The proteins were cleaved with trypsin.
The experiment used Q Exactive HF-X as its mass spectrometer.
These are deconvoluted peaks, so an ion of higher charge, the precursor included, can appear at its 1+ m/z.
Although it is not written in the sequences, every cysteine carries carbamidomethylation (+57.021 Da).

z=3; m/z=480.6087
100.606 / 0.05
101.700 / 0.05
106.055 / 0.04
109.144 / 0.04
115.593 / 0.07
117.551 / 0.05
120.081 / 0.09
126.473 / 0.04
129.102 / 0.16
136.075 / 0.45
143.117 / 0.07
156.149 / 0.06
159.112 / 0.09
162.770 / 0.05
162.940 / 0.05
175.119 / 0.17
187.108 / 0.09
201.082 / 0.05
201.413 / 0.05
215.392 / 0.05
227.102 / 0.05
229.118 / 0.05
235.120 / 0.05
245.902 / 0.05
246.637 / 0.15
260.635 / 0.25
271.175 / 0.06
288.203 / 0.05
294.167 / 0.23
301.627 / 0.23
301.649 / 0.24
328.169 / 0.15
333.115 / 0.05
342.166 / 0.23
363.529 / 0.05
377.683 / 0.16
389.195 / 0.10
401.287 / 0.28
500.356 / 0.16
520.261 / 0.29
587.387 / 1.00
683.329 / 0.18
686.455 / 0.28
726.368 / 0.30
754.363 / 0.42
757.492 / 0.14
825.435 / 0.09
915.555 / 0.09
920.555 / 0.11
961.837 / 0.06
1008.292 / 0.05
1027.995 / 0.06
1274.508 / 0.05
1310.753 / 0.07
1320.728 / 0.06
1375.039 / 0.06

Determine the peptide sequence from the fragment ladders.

The precursor m/z of 480.6087 at charge 3+ translates to a neutral mass of 1438.804 Da.

The y ladder begins at 19.018 (water plus a proton) and is read from the C-terminus:
y1 175.119: +156.101 = R
y2 288.203: +113.084 = L/I
y3 401.287: +113.084 = L/I
y4 500.356: +99.069 = V
y5 587.387: +87.031 = S
y6 686.455: +99.068 = V
y7 757.492: +71.037 = A
y8 920.555: +163.063 = Y
Taking the last y ion from MH+ leaves 519.26 = unidentified residues

b series (read from the N-terminus; start 1.007, a proton):
b2 294.167: +293.160 = a mass that would fit H + R
b4 520.261: +226.094 = a mass that would fit E + P
b5 683.329: +163.068 = Y
b6 754.363: +71.034 = A

Sequence with mass gaps: [gap 293.160][gap 226.094]YAVSVLLR. Each L may be isoleucine.

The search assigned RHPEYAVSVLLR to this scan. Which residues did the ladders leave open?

RH accounts for the 293.160 gap (calc. 293.160).
PE accounts for the 226.094 gap (calc. 226.095).
Its calculated mass is 1438.804 Da, and the precursor gives 1438.804.

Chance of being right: 99%
Explained peaks: imm(Y) (136.075), y1 (175.119), b3-H2O^2+ (187.108), internal-PE (227.102), internal-HP (235.120), b4^2+ (260.635), y2-NH3 (271.175), y2 (288.203), b2 (294.167), b5^2+ (342.166), b6^2+ (377.683), y3 (401.287), y4 (500.356), b4 (520.261), y5 (587.387), b5 (683.329), y6 (686.455), a6 (726.368), b6 (754.363), y7 (757.492), y8 (920.555)